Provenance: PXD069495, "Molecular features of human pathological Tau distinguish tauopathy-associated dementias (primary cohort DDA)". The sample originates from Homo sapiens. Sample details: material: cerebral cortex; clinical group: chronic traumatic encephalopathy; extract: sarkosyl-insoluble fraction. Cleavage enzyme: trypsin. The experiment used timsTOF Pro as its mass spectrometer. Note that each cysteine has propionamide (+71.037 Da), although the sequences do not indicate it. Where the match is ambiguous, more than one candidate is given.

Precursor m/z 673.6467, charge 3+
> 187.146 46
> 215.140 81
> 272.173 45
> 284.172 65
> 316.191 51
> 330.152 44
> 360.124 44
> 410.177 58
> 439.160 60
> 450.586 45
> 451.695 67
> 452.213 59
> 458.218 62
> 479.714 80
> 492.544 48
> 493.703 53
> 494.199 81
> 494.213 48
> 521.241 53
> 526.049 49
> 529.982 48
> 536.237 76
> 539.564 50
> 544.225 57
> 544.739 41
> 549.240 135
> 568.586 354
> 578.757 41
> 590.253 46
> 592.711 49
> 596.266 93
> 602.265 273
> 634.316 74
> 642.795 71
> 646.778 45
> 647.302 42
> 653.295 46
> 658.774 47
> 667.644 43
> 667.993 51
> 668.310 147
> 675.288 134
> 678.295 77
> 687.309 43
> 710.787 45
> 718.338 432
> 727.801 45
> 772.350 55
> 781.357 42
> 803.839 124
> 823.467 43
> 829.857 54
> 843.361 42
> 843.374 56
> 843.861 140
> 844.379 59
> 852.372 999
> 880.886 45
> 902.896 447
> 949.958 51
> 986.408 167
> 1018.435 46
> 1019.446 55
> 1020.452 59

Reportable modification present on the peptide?
No, none.

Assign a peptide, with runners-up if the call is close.
TLTPGGHAEHDGQPYCHK (0.99)

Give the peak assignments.
y15^2 852.372
y16^2 902.896
y5 718.338
y15^3 568.586
y16^3 602.265
y15-17^2 843.861
PGGHAE internal 549.240
y14^2 803.839
b2 215.140
y11^2 678.295
b13-17^2 642.795
y2 284.172
y3 458.218
EHDG internal 439.160
y7^2 452.213
y8 13C2 1020.452
y8 13C 1019.446
b15-18^2 772.350
b3 316.191
a2 187.146
y8 1018.435
prec-18^3 667.644
y15-18^2 843.361
b15^2 781.357